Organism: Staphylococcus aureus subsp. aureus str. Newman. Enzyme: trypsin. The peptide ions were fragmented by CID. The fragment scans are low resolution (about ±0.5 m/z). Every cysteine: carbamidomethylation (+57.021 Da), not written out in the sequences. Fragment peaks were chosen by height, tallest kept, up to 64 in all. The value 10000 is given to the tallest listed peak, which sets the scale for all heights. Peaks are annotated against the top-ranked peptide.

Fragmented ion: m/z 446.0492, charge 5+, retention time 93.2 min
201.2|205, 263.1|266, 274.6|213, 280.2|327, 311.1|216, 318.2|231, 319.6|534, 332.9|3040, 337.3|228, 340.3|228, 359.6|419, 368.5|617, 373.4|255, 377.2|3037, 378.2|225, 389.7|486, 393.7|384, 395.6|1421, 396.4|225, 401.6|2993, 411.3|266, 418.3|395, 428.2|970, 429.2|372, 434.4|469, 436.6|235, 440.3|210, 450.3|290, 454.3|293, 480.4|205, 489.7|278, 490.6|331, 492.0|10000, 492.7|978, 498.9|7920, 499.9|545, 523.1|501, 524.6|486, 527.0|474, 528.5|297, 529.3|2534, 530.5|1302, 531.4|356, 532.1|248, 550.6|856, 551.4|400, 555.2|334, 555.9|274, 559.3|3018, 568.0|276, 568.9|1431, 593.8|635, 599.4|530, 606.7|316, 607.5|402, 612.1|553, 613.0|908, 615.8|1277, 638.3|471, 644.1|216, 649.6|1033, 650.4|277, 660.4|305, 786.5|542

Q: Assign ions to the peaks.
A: 318.2 (y2), 649.6 (y5), 786.5 (y6), 498.9 (y8^2), 613.0 (y10^2), 492.0 (y12^3), 568.9 (y14^3), 280.2 (b2), 638.3 (b5), 377.2 (b6^2), 559.3 (b9^2), 615.8 (b10^2), 550.6 (b9-H2O^2)

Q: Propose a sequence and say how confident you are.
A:
- LR(+10)ENDDLK(+8)DIPIHFAIYK(+8)	99%